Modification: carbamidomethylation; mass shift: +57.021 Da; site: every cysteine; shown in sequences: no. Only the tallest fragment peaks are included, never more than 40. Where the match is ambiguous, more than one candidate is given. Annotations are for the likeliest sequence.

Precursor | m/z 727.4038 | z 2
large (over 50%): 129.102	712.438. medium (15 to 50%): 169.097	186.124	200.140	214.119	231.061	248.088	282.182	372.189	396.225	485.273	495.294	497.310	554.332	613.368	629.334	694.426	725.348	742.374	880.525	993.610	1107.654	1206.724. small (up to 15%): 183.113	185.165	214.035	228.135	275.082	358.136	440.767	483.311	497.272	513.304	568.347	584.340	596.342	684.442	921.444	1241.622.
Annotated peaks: {"169.097": "int PA", "183.113": "b2-NH3+", "186.124": "int KG", "200.140": "b2+", "214.119": "int NV", "228.135": "int IN", "231.061": "y2-NH3+", "248.088": "y2+", "282.182": "int PAI", "372.189": "b4+", "396.225": "int PAIN", "440.767": "b9++", "485.273": "b5+", "495.294": "int PAINV", "497.310": "b10++", "554.332": "b11++", "596.342": "b6-NH3+", "613.368": "b6+", "684.442": "a7+", "694.426": "b7-H2O+", "712.438": "b7+", "725.348": "y7-NH3+", "742.374": "y7+", "880.525": "b9+", "993.610": "b10+", "1107.654": "b11+", "1206.724": "b12+"}
Proposed peptide: AKGDLKVPAINVND (confidence 0.98)
Modifications: none; Calculated monoisotopic mass: 1452.7936 Da; Precursor mass error: -0.4 ppm; Intensity explained: 73%; Bonds covered: 9 of 13; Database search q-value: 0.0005; Species: Caenorhabditis elegans; Measured neutral mass: 1452.793 Da; Cleavage: one end was not made by the enzyme

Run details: This one is from Caenorhabditis elegans. Cleavage enzyme: chymotrypsin.